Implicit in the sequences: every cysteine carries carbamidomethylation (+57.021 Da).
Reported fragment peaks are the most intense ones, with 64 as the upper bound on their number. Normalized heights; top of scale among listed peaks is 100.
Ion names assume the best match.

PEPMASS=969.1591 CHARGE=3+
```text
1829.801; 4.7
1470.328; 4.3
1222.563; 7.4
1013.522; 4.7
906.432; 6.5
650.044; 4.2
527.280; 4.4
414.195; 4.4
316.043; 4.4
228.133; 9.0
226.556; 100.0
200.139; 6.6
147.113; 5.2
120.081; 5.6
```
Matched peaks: 147.113 is y1 +K, 906.432 is y8, 1222.563 is y12, 228.133 is b2 +NI, 414.195 is b4 +AD, 527.280 is b5 +L, 200.139 is a2, 120.081 is F immonium
Peptide: NIADLIGADPKDIVFTSGATESNNMAIK (60%) / something unlisted (40%)

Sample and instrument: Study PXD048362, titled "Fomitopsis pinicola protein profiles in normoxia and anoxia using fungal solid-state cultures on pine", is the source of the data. Sample from Fomitopsis pinicola. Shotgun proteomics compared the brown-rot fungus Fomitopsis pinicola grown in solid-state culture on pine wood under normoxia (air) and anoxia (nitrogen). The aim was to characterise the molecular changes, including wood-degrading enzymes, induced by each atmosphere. Enzyme: trypsin. Instrument of acquisition: Orbitrap Exploris 480.